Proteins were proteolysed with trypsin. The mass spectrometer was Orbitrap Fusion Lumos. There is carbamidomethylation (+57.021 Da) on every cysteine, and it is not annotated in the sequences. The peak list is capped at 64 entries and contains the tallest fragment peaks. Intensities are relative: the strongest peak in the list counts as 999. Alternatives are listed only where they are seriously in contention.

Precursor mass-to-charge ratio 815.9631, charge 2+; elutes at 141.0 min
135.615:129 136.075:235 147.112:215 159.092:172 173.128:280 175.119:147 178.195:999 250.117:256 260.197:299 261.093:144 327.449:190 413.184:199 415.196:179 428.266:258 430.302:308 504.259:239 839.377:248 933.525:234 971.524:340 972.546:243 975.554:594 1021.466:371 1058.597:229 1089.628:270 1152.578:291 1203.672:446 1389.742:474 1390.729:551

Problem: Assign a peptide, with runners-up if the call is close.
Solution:
* KLWDISEVMVGLLK, 0.99

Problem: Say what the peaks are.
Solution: 147.112 y1, 260.197 y2, 430.302 y4, 975.554 y9, 1203.672 y11, 1389.742 y12, 428.266 b3, 971.524 b8, 415.196 int(LWD), 159.092 imm(W)